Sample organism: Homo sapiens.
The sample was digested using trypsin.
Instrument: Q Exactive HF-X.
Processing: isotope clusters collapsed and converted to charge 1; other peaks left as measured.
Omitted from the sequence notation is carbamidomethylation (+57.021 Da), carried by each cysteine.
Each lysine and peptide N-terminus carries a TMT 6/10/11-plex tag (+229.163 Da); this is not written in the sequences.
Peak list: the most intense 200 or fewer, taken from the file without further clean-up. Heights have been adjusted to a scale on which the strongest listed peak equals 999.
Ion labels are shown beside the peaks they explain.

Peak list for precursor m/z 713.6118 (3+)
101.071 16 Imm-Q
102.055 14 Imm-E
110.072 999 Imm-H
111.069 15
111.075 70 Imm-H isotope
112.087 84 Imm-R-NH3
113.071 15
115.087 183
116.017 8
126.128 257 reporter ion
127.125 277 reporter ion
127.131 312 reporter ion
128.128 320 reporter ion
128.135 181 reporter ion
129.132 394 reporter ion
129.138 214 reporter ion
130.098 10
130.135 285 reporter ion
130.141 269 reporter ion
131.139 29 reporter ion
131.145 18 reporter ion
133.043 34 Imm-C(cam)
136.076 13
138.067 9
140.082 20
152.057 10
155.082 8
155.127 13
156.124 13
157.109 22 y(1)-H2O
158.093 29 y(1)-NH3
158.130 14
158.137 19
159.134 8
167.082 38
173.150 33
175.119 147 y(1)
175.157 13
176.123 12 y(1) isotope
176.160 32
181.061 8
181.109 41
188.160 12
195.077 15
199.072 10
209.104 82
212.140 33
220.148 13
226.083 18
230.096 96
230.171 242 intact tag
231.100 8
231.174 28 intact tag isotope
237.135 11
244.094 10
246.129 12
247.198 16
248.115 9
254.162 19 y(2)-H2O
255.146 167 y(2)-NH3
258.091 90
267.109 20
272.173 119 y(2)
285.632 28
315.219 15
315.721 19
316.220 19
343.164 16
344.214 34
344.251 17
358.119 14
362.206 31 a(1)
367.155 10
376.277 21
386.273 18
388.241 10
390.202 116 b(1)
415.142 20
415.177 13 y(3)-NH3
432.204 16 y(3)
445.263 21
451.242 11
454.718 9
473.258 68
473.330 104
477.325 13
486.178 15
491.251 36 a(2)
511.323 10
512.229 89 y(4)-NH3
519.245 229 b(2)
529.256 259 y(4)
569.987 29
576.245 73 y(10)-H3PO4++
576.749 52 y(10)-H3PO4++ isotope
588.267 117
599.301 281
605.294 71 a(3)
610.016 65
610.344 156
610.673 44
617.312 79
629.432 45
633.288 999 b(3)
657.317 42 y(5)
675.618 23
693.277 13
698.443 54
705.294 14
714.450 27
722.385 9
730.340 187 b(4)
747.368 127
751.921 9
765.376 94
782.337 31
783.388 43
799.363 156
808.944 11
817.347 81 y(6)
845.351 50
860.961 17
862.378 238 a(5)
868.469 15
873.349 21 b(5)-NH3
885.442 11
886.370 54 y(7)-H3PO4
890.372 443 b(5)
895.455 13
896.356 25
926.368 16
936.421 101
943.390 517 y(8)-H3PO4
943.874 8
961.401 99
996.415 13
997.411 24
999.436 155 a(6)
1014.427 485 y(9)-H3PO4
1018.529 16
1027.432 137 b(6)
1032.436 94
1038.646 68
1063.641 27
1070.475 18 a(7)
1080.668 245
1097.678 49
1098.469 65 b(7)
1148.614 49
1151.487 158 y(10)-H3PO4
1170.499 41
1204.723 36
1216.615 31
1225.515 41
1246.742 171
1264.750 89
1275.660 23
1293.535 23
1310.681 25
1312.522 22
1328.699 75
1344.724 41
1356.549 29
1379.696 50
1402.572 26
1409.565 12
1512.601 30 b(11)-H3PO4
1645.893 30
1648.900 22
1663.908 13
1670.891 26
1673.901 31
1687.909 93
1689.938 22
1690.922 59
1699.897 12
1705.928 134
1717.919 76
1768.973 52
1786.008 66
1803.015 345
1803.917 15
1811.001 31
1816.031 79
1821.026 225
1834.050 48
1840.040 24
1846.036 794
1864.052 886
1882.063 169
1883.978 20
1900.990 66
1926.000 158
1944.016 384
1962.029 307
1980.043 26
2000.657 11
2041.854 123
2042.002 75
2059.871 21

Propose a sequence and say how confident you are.
1. CENPCHAGS[+79.9663]CQPCPR: 0.99